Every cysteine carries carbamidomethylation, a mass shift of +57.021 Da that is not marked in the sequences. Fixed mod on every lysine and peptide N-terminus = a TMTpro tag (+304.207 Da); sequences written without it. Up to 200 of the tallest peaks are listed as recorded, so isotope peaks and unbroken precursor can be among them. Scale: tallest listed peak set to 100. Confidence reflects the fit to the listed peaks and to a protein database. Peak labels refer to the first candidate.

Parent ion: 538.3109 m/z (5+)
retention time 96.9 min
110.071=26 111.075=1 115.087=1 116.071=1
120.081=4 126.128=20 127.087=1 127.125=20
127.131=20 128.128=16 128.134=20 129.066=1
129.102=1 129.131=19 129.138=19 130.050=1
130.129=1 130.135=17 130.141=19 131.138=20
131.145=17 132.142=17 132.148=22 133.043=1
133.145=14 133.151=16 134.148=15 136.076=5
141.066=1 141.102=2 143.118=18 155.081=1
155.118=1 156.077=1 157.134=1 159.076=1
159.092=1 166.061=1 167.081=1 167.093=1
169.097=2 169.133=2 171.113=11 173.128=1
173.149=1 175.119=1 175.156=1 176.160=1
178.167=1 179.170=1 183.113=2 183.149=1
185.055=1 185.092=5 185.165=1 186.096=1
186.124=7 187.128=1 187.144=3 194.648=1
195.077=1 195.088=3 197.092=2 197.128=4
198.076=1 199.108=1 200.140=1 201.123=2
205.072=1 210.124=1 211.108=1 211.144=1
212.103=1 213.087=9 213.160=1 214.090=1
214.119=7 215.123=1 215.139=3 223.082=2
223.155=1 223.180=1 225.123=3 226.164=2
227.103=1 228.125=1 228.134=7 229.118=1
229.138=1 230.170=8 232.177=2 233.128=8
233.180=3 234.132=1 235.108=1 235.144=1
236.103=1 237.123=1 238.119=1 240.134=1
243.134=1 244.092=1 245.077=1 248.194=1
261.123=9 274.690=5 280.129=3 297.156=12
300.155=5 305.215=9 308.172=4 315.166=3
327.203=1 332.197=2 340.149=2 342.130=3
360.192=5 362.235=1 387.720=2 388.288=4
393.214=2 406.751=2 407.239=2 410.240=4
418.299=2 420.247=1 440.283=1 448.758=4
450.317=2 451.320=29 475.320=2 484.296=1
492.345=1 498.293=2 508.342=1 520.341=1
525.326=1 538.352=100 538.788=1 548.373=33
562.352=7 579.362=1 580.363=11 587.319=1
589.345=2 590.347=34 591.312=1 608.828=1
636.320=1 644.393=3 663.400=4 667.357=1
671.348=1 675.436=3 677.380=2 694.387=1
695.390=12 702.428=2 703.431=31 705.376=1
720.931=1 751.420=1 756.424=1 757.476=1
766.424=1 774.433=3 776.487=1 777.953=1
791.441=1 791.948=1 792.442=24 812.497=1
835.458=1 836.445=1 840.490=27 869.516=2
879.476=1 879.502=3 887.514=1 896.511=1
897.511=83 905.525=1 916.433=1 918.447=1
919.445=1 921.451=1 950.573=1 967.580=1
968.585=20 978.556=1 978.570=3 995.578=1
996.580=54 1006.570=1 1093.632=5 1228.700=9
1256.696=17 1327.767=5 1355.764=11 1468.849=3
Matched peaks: 897.511 [b_6], 996.580 [b_7], 590.347 [b_3], 703.431 [b_4], 451.320 [y_1], 840.490 [b_5], 110.071 [Imm-H], 792.442 [y_4], 132.148 [tag reporter], 127.131 [tag reporter], 968.585 [a_7], 131.138 [tag reporter], 126.128 [tag reporter], 128.134 [tag reporter], 127.125 [tag reporter], 129.138 [tag reporter], 129.131 [tag reporter], 130.141 [tag reporter], 131.145 [tag reporter], 130.135 [tag reporter], 132.142 [tag reporter], 1256.696 [b_9], 133.151 [tag reporter], 128.128 [tag reporter], 134.148 [tag reporter], 133.145 [tag reporter], 297.156 [NVT-H2O internal], 695.390 [y_3], 580.363 [y_2], 1355.764 [b_10], 305.215 [cleaved tag], 1228.700 [a_9], 261.123 [PY internal], 213.087 [PD internal], 233.128 [PY-CO internal], 186.124 [NV-CO internal], 228.134 [IN internal], 562.352 [a_3], 214.119 [NV internal], 360.192 [VPY internal], 1093.632 [b_8], 136.076 [Imm-Y], 1327.767 [a_10], 185.092 [PD-CO internal], 197.128 [VP internal], 308.172 [IHG internal], 315.166 [NVT internal], 187.144 [TL-CO internal], 1468.849 [b_11], 195.088 [HG internal], 215.139 [TL internal], 978.570 [b_7-H2O], 342.130 [PDE internal], 774.433 [y_4-H2O], 879.502 [b_6-H2O], 675.436 [a_4], 869.516 [a_6], 183.113 [VT-H2O internal], 387.720 [y_4-H2O 2+], 169.133 [VP-CO internal], 677.380 [y_3-H2O], 475.320 [b_2], 201.123 [VT internal], 407.239 [IHGV internal], 226.164 [y_1 2+], 791.948 [b_12 2+], 362.235 [b_1], 327.203 [VIN internal], 905.525 [y_5], 812.497 [a_5], 173.128 [VT-CO internal], 185.165 [VI-CO internal], 587.319 [PYVIN internal], 111.075 [Imm-H 13C], 200.140 [IN-CO internal], 213.160 [VI internal], 229.138 [IN internal 13C], 245.077 [DE internal], 229.118 [ID internal], 183.149 [LP-CO internal], 234.132 [PY-CO internal 13C], 1006.570 [y_6], 214.090 [PD internal 13C], 887.514 [y_5-H2O], 896.511 [prec 3+], 167.093 [HG-CO internal], 187.128 [NV-CO internal 13C], 211.144 [LP internal], 186.096 [PD-CO internal 13C], 215.123 [NV internal 13C], 130.129 [tag reporter]
Rank 1: GIDIHGVPYVINVTLPDEK
Reliability: near certain, 99%
PTMs: only the fixed ones
Error: -0.4 ppm
Matched intensity: 75%
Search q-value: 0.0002
Protein match: ATP-dependent RNA helicase DDX1 (Ddx1, Q641Y8)
Residues: 578-596
Organism: Rattus norvegicus

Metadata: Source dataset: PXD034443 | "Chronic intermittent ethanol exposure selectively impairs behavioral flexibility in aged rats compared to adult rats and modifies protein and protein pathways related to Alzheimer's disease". In terms of species, the sample is from Rattus norvegicus. The sample: material: hippocampus; time: young adult (8 weeks old at start); tmt mix: ethanol gavage and water gavage rats; fraction: 6. The peptides come from proteins digested with trypsin. Measured on Q Exactive HF.